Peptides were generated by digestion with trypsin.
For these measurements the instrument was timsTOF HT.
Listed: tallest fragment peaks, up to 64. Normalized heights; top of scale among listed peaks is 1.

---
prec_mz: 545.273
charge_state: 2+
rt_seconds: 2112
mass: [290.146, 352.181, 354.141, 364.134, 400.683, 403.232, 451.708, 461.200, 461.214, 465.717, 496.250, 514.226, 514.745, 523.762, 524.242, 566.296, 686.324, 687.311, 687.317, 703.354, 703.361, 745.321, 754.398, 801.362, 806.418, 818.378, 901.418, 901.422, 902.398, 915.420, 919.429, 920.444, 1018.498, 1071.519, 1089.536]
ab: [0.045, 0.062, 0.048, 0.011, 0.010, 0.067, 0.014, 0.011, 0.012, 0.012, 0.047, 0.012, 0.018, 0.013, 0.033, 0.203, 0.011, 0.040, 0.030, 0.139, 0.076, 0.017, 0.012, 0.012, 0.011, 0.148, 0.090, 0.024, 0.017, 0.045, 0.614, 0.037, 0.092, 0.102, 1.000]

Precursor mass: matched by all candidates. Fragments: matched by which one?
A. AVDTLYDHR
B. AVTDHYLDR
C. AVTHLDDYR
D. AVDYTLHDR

Candidate B, AVTDHYLDR. Counting the matched b and y ions gives 5 for A, 11 for B, 4 for C and 4 for D.

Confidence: 99%
Assignments:
- y2, 290.146
- y3, 403.232
- y4, 566.296
- y5, 703.354
- y5²⁺, 352.181
- y6, 818.378
- y7, 919.429
- y8, 1018.498
- b5, 524.242
- b6, 687.311
- b8, 915.420
- y5-NH3, 686.324
- y6-NH3, 801.362
- y6-H2O²⁺, 400.683
- y7-H2O, 901.418
- y7-NH3, 902.398
- y7-NH3²⁺, 451.708
- a5, 496.250
- prec, 1089.536
- TDH internal, 354.141